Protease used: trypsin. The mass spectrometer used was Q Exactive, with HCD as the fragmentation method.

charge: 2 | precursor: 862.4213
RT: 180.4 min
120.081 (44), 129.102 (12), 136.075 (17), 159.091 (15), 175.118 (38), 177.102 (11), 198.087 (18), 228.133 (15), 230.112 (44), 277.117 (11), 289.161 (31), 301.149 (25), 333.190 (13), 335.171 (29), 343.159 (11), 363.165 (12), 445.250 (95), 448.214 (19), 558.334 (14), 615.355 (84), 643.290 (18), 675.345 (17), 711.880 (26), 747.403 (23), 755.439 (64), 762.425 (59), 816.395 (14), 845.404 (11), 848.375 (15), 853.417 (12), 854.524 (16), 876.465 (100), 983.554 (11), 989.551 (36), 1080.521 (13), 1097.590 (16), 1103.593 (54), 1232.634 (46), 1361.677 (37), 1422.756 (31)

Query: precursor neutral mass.
The expression (m/z − 1.00728) × 2 evaluates to 1722.828 Da.

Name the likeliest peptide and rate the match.
ASGFEENLNFGIGVNR [confident]

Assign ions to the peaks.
{"120.08": "imm F", "175.12": "y1", "198.09": "b3-H2O", "228.13": "internal NL", "277.12": "internal FE", "289.16": "y2", "335.17": "a4", "363.17": "b4", "445.25": "y4", "558.33": "y5", "615.36": "y6", "762.43": "y7", "848.38": "b8", "853.42": "parent-H2O²⁺", "876.47": "y8", "989.55": "y9", "1103.59": "y10", "1232.63": "y11", "1361.68": "y12"}